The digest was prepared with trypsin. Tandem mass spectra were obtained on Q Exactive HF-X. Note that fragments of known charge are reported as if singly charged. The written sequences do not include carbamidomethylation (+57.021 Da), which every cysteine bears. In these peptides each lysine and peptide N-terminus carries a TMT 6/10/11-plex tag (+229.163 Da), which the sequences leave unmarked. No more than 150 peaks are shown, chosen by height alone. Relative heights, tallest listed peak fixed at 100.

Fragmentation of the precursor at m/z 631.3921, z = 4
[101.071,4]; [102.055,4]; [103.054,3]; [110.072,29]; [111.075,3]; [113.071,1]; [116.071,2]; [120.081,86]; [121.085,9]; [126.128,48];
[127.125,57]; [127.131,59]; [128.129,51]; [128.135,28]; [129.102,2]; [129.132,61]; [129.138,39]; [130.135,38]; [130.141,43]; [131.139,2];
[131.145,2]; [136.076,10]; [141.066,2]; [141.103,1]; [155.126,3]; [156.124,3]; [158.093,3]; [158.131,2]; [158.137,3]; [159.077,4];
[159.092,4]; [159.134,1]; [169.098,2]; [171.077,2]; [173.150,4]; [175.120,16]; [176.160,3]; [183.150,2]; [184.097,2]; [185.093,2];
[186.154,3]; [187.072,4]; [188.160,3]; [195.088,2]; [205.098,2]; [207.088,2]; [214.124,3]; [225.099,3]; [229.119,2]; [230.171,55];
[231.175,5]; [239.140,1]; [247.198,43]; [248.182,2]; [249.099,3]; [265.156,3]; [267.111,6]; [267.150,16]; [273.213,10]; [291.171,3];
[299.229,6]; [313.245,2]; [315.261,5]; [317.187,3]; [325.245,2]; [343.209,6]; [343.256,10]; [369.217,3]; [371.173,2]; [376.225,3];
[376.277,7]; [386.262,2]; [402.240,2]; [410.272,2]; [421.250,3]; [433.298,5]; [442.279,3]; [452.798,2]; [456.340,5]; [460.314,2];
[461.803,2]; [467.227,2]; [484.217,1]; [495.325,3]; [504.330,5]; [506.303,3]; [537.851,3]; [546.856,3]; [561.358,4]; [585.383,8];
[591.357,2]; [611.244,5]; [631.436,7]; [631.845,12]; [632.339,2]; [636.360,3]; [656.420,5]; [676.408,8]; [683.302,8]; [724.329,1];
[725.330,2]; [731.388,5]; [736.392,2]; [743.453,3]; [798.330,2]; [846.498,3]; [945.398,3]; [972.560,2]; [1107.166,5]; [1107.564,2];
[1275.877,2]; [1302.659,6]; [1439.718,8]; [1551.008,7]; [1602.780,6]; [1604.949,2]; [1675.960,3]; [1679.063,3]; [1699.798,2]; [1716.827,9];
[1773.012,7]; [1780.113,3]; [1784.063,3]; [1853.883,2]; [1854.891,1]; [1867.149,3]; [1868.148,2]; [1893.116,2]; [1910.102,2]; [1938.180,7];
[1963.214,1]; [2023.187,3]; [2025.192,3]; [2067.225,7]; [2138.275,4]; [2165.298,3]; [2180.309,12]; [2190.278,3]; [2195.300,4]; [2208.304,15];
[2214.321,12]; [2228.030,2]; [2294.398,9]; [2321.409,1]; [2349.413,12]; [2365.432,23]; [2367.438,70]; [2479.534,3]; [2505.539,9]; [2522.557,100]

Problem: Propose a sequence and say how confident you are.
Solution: LLEASTQFQKKQGK
Reliability: high
Next best: none found

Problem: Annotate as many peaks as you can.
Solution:
101.07 Imm-Q
102.06 Imm-E
120.08 Imm-F
121.09 Imm-F 13C
126.13 reporter ion
127.13 reporter ion
127.13 reporter ion
128.13 reporter ion
128.14 reporter ion
129.13 reporter ion
129.14 reporter ion
130.14 reporter ion
130.14 reporter ion
131.14 reporter ion
131.15 reporter ion
230.17 whole tag
231.18 whole tag 13C
315.26 a_1
343.26 b_1
376.28 y_1
433.30 y_2
456.34 b_2
561.36 y_3
585.38 b_3
656.42 b_4
743.45 b_5
972.56 b_7
1275.88 y_5
1551.01 y_7
1604.95 b_10
1679.06 y_8
1780.11 y_9
1867.15 y_10
1868.15 y_10 13C
1938.18 y_11
2067.23 y_12
2180.31 y_13
2522.56 p